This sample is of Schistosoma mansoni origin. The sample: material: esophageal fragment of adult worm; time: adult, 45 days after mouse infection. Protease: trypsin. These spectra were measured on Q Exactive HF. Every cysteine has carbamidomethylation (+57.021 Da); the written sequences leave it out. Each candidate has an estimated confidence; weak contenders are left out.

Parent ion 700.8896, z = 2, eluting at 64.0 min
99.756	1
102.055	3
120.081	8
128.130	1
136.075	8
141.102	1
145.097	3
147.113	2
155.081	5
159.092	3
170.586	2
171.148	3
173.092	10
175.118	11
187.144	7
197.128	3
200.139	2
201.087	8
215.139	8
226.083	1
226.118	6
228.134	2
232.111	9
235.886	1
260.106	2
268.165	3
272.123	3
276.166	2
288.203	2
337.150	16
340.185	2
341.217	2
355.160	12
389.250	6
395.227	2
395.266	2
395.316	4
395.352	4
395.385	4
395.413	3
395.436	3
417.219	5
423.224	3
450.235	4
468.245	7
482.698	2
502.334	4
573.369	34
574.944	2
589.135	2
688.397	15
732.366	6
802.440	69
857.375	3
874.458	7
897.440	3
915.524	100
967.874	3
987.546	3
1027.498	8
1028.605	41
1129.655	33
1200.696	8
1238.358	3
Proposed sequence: EAATLLNDALTIR (prob. 0.99)
PTMs: none
Elemental formula: C60H105N17O21
Calculated monoisotopic mass: 1399.7671 Da
Mass error: -1.7 ppm
Measured neutral mass: 1399.765 Da
Order taken from the database: E1-A2
Fragment matches:
99.756	1 unassigned
102.055	3 a1
120.081	8 unassigned
128.130	1 unassigned
136.075	8 unassigned
141.102	1 unassigned
145.097	3 unassigned
147.113	2 unassigned
155.081	5 unassigned
159.092	3 unassigned
170.586	2 unassigned
171.148	3 unassigned
173.092	10 a2
175.118	11 y1
187.144	7 int(TL-CO)
197.128	3 int(TL-H2O)
200.139	2 int(LN-CO)
201.087	8 b2
215.139	8 int(TL)
226.083	1 unassigned
226.118	6 unassigned
228.134	2 int(LN)
232.111	9 unassigned
235.886	1 unassigned
260.106	2 unassigned
268.165	3 unassigned
272.123	3 b3
276.166	2 unassigned
288.203	2 y2
337.150	16 unassigned
340.185	2 unassigned
341.217	2 int(LLN)
355.160	12 b4-H2O
389.250	6 y3
395.227	2 unassigned
395.266	2 unassigned
395.316	4 unassigned
395.352	4 unassigned
395.385	4 unassigned
395.413	3 unassigned
395.436	3 unassigned
417.219	5 unassigned
423.224	3 unassigned
450.235	4 unassigned
468.245	7 b5-H2O
482.698	2 unassigned
502.334	4 y4
573.369	34 y5
574.944	2 unassigned
589.135	2 unassigned
688.397	15 y6
732.366	6 unassigned
802.440	69 y7
857.375	3 unassigned
874.458	7 unassigned
897.440	3 unassigned
915.524	100 y8
967.874	3 unassigned
987.546	3 unassigned
1027.498	8 unassigned
1028.605	41 y9
1129.655	33 y10
1200.696	8 y11
1238.358	3 unassigned